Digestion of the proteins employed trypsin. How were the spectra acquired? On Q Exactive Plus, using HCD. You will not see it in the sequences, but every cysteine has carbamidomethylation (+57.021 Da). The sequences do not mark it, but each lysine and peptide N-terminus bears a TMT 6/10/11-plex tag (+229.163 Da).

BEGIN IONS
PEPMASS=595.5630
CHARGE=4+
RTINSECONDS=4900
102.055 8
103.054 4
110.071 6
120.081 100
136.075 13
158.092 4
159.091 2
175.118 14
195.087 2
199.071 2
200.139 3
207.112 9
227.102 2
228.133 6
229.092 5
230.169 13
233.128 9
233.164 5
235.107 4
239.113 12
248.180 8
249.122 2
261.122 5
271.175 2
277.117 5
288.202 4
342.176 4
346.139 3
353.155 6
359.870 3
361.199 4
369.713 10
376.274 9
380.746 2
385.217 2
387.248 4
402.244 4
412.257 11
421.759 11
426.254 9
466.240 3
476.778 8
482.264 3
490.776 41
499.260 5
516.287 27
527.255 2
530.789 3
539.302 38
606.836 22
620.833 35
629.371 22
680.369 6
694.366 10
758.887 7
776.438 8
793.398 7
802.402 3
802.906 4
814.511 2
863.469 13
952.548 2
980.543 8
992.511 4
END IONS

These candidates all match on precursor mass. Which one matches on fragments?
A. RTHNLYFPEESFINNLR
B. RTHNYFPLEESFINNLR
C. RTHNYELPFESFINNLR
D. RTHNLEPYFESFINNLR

Chosen: D (RTHNLEPYFESFINNLR).

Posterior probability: 0.99
Fragment ions: y1 175.118, y2 288.202, y3 402.244, y4 516.287, y5 629.371, y6 776.438, y7 863.469, y8 992.511, b4++ 369.713, b5++ 426.254, b6 980.543, b6++ 490.776, b7++ 539.302, b7+++ 359.870, b8++ 620.833, b9++ 694.366, b10++ 758.887, b11++ 802.402, y1-NH3 158.092, y2-NH3 271.175, y3-NH3 385.217, y4-NH3 499.260, b4-NH3++ 361.199, b6-NH3++ 482.264, b7-NH3++ 530.789, b11-H2O++ 793.398, a6 952.548, internal NL-CO 200.139, internal SF-CO 207.112, internal EP 227.102, internal NL 228.133, internal NN 229.092, internal PY-CO 233.128, internal SF 235.107, internal TH 239.113, internal FE-CO 249.122, internal PY 261.122, internal FE 277.117, internal INN 342.176, internal THN 353.155, internal THNL 466.240, immonium E 102.055, immonium H 110.071, immonium F 120.081, immonium Y 136.075, whole tag 230.169, b11++ isotope 802.906